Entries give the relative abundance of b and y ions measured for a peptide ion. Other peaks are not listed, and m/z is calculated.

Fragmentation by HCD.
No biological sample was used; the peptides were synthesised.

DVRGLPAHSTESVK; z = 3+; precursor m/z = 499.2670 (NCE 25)
147.113 40 y1
394.201 80 y7++
423.733 60 b8++
467.249 20 b9++
541.309 20 b5
563.304 20 y5
582.294 20 b11++
625.810 40 b12++
650.336 100 y6
709.399 80 b7

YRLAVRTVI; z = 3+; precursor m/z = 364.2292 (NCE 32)
132.102 46 y1
320.172 29 b2
380.235 100 b6++
430.759 56 b7++
433.256 16 b3
464.309 5 y8++
480.293 14 b8++
488.319 14 y4
504.293 22 b4
587.388 13 y5
603.361 11 b5
658.425 5 y6
860.510 3 b7

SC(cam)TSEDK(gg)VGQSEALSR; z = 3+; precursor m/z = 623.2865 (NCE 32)
175.119 6 y1
248.070 26 b2
262.151 11 y2
349.118 6 b3
375.235 11 y3
436.150 1 b4
446.272 23 y4
565.192 2 b5
575.315 18 y5
594.820 4 y10++
652.334 3 y11++
662.347 57 y6
680.219 3 b6
716.855 1 y12++
760.371 5 y13++
790.405 15 y7
810.895 10 y14++
847.427 100 y8
922.357 6 b7
946.495 28 y9
1021.425 2 b8
1078.447 1 b9
1188.633 2 y10
1303.660 3 y11

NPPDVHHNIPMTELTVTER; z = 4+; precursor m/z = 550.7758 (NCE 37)
175.119 40 y1
212.103 10 b2
304.162 8 y2
309.156 3 b3
399.188 17 b7++
405.209 82 y3
456.210 14 b8++
504.278 63 y4
512.752 24 b9++
561.278 12 b10++
605.325 100 y5
626.798 4 b11++
660.310 6 b6
677.322 4 b12++
718.409 31 y6
741.843 7 b13++
797.369 9 b7
798.385 4 b14++
847.452 8 y7
948.500 4 y8
1024.496 28 b9
1176.593 3 y10

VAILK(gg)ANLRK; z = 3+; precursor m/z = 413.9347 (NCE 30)
147.113 4 y1
171.113 25 b2
284.197 3 b3
301.193 1 y5++
303.214 7 y2
416.298 5 y3
422.262 48 y6++
478.804 100 y7++
530.341 18 y4
535.346 58 y8++
570.864 61 y9++
601.378 67 y5
843.516 42 y6
956.600 23 y7

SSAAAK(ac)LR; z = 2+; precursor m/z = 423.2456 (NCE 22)
175.071 40 b2
175.119 6 y1
246.108 30 b3
265.176 5 y4++
288.203 16 y2
300.695 12 y5++
317.146 20 b4
336.214 38 y6++
379.730 12 y7++
388.183 5 b5
458.309 37 y3
529.346 100 y4
558.288 3 b6
600.383 100 y5
671.420 93 y6
758.452 5 y7

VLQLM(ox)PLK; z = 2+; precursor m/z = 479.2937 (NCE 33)
147.113 34 y1
213.160 30 b2
260.197 9 y2
341.218 13 b3
357.250 100 y3
429.760 6 y7++
454.302 2 b4
504.285 23 y4
601.338 2 b5
617.369 50 y5
745.428 62 y6
858.512 24 y7

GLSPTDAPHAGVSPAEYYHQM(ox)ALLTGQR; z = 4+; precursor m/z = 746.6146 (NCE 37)
171.113 100 b2
175.119 28 y1
258.145 27 b3
360.199 25 y3
461.247 33 y4
517.277 3 y9++
574.331 36 y5
585.806 25 y10++
598.626 5 y15+++
644.320 4 b14++
667.338 9 y11++
687.415 23 y6
748.869 8 y12++
749.032 8 y20+++
758.452 37 y7
781.383 10 y21+++
813.391 8 y13++
848.909 9 y14++
877.087 3 y24+++
897.436 22 y15++
905.487 22 y8
909.438 22 y25+++
940.952 13 y16++
990.486 4 y17++
1004.480 4 b11
1018.997 10 y18++
1033.546 23 y9
1054.515 12 y19++
1170.605 17 y10
1333.668 7 y11
1625.774 3 y13

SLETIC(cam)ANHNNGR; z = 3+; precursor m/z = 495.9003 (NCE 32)
175.119 15 y1
201.123 95 b2
232.140 10 y2
299.146 8 y5++
330.166 5 b3
346.183 15 y3
356.168 9 y6++
391.686 14 y7++
431.214 3 b4
460.226 40 y4
471.702 100 y8++
528.244 49 y9++
570.759 6 b10++
578.767 66 y10++
597.285 37 y5
643.289 89 y11++
711.328 43 y6
782.365 56 y7
942.396 74 y8
1055.480 9 y9

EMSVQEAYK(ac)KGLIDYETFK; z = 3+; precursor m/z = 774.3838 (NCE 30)
147.113 24 y1
261.090 30 b2
294.181 25 y2
348.122 14 b3
395.229 37 y3
447.191 7 b4
524.271 13 y4
607.327 28 y10++
687.335 47 y5
692.380 38 y11++
773.911 39 y12++
802.362 69 y6
809.430 63 y13++
873.951 71 y14++
915.446 59 y7
937.980 90 y15++
987.515 30 y16++
1028.530 19 y8
1031.031 100 y17++
1085.551 94 y9
1096.551 3 y18++
1213.646 41 y10
1293.614 3 b11
1383.752 14 y11
1546.815 8 y12

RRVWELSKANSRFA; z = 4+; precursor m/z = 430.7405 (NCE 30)
157.108 4 b2++
237.123 4 y2
364.204 46 b5++
376.221 61 b9+++
393.224 9 y3
397.219 7 y7++
414.235 9 b10+++
420.746 22 b6++
440.735 11 y8++
464.262 61 b7++
480.257 63 y4
495.280 7 b12+++
497.277 11 y9++
528.309 98 b8++
561.799 9 y10++
563.828 15 b9++
594.299 100 y5
665.337 61 y6
880.464 7 y8

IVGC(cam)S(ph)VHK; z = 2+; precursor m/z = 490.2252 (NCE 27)
147.113 21 y1
213.160 35 b2
284.172 6 y2
384.149 9 y6++
433.683 21 y7++
767.291 100 y6
866.359 23 y7

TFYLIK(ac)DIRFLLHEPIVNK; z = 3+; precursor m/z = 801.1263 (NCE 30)
147.113 9 y1
249.123 71 b2
261.156 20 y2
360.224 5 y3
412.187 36 b3
418.735 8 y7++
525.271 15 b4
570.361 36 y5
683.404 5 y11++
699.404 9 y6
739.946 17 y12++
797.459 17 y13++
836.462 5 y7
882.512 36 y14++
916.509 6 b14++
939.054 58 y15++
949.547 7 y8
995.596 57 y16++
1077.128 100 y17++

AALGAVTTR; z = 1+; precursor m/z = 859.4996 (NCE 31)
175.119 85 y1
276.167 26 y2
313.187 34 b4
377.214 17 y3
384.224 100 b5
476.283 9 y4
483.293 57 b6
547.320 9 y5
584.340 21 b7
604.341 9 y6
717.425 8 y7